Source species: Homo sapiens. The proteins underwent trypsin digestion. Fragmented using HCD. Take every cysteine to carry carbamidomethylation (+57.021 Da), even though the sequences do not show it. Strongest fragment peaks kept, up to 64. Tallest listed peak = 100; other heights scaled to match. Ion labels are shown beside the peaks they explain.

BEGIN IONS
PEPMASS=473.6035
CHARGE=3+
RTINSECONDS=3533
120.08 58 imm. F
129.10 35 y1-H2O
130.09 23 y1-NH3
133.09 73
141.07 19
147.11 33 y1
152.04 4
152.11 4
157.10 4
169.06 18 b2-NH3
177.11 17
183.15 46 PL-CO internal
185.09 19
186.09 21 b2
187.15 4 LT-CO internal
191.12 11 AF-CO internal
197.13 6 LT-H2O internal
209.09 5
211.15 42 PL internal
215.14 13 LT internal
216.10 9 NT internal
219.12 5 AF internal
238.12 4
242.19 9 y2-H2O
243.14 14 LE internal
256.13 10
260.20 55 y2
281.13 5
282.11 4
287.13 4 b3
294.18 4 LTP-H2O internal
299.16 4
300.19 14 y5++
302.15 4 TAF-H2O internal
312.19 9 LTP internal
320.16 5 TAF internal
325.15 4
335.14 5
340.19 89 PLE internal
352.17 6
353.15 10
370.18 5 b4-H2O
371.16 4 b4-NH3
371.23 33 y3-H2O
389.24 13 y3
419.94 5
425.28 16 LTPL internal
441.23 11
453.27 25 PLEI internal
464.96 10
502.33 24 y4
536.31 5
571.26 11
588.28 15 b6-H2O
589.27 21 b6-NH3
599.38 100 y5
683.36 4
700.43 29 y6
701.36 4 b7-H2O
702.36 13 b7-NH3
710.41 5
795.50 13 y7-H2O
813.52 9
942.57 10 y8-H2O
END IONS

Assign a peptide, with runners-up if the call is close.
  ANTTAFLTPLEIK 99%

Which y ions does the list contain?
y1, y2, y3, y4, y5 and y6.

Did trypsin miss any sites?
None present.

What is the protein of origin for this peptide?
CD2-associated protein (CD2AP, Q9Y5K6), residues 558 to 570.